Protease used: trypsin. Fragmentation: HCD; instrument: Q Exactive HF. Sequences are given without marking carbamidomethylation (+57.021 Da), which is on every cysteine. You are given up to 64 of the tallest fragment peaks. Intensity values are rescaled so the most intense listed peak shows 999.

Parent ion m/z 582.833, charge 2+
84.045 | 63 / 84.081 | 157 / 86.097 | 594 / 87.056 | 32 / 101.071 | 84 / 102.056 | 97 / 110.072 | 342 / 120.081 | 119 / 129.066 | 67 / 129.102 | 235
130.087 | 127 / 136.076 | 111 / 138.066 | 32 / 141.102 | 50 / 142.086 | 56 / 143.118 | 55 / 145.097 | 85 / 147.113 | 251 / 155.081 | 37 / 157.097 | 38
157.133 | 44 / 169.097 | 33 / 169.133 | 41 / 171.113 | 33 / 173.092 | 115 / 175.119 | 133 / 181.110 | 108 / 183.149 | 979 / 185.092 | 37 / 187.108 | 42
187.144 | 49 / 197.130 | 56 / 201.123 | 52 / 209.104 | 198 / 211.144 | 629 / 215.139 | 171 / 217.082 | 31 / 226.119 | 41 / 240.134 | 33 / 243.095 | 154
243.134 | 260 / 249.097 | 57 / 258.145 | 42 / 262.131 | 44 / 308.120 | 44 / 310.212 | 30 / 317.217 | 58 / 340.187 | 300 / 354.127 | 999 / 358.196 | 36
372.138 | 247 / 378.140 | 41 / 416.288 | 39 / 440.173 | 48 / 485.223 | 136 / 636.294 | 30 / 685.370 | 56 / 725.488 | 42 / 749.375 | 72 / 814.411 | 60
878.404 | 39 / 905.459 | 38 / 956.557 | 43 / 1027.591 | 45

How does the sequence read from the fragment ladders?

The 2+ precursor at m/z 582.833 corresponds to a neutral mass of 1163.651 Da.

Stepping through the y ions from the C-terminus, beginning from water plus a proton (19.018):
y1 147.113: +128.095 = K
y3 317.217: +170.104 = tentatively A + V, or G + L/I, order unknown
y4 416.288: +99.071 = V
y? 725.488: +309.200 = residues left unassigned
y? 956.557: +231.069 = tentatively A + C(+57.02), order unknown
y? 1027.591: +71.034 = A
Taking the last y ion from MH+ leaves 137.07 = H

b ions: N-terminus first, starting mass one proton (1.007):
b2 209.104: +208.097 = tentatively A + H, order unknown
b4 440.173: +231.069 = tentatively A + C(+57.02), order unknown
b6 636.294: +196.121 = tentatively P + V, order unknown
b7 749.375: +113.081 = L/I
b? 905.459: +156.084 = tentatively R, or G + V, order unknown
Between the last b ion and the whole peptide (MH+ - H2O): 241.19 = tentatively K + L/I, order unknown

Across the two ladders, b 905.459 to the complement of y 317.217: 57.01 = G
Across the two ladders, b 905.459 to the complement of y 147.113: 113.09 = L/I

Together the steps give HA[231.069][196.121]LVGLK, with each open stretch written as its mass. Mass does not tell L from I, so L stands for either.

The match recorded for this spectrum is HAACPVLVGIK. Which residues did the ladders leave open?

231.069 = AC(cam) (calculated 231.068)
196.121 = PV (calculated 196.121)
Peptide mass: 1163.648 Da (calculated).

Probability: 99%
Peak identities: imm(K-NH3) = 84.081; imm(L/I) = 86.097; imm(H) = 110.072; y1-H2O+ = 129.102; y1-NH3+ = 130.087; y1+ = 147.113; a2+ = 181.110; b2+ = 209.104; b3-H2O+ = 262.131; internal PVL = 310.212; y3+ = 317.217; y4+ = 416.288; b4+ = 440.173; b6+ = 636.294; y7+ = 725.488; b7+ = 749.375; b9+ = 905.459; y9+ = 956.557; y10+ = 1027.591